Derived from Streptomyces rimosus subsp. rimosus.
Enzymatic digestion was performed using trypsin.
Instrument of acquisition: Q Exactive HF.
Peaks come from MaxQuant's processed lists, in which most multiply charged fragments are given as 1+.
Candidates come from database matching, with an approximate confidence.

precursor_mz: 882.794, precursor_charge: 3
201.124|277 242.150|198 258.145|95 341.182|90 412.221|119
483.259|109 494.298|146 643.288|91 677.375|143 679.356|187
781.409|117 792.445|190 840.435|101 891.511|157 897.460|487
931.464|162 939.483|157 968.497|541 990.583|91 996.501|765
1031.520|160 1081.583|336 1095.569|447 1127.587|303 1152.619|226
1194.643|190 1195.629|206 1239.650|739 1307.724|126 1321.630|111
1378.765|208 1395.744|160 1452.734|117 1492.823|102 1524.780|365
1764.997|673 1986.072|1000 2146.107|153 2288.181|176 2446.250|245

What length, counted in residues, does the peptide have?
26 residues.

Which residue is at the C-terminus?
Lysine [K].

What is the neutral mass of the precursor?
2645.360 Da. Working: subtract the proton mass 1.00728 from the m/z, then multiply by 3.

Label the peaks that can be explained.
494.298 -> y4 | 781.409 -> y7 | 939.483 -> y9 | 996.501 -> y10 | 1095.569 -> y11 | 1194.643 -> y12 | 1307.724 -> y13 | 1378.765 -> y14 | 1986.072 -> y19 | 2146.107 -> y20 | 2288.181 -> y22 | 2446.250 -> y24 | 201.124 -> b2 | 258.145 -> b3 | 1452.734 -> b14 | 341.182 -> b4-H2O | 412.221 -> b5-H2O | 483.259 -> b6-H2O | 643.288 -> b7-H2O | 1321.630 -> b13-H2O | 679.356 -> int PPYHLA

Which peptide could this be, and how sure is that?
SLGTAAC[Carbamidomethyl]PPYHLAIVVGGTSAEYALK
Confidence: 99%